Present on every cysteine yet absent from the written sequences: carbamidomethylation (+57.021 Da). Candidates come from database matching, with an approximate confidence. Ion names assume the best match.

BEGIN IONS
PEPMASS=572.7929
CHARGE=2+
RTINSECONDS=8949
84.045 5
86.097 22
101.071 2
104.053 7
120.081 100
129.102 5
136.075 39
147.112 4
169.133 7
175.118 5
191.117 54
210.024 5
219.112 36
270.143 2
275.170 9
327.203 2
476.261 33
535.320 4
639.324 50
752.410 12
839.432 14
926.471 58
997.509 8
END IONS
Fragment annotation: 86.097 [imm(L/I)], 120.081 [imm(F)], 136.075 [imm(Y)], 175.118 [y1], 191.117 [a2], 219.112 [b2], 476.261 [y4], 639.324 [y5], 752.410 [y6], 839.432 [y7], 926.471 [y8], 997.509 [y9]
Possible sequences: {"FASSLYGPFR": "99%"}
Modifications: none; Chemical formula: C55H77N13O14; Precursor error: -0.0 ppm; Share of listed intensity explained: 89%; Cleavages seen: 7 of 9; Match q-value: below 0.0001; Protein match: Delta-aminolevulinic acid dehydratase (hemB, Q88IT6); Location: 198-207; Protein's organism: Pseudomonas putida; Neutral mass: 1143.571 Da; Stretches of unproven order: G7-F9

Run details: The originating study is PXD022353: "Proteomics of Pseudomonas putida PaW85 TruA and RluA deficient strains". Organism: Pseudomonas putida KT2440. Recorded for this sample: strain: PaW85 (KT2440 isogenic); material: whole cells; genotype: rluA deletion; medium: M9 glucose + casamino acids; time: mid-log phase. Digestion protease: trypsin. The spectra were recorded on LTQ Orbitrap XL.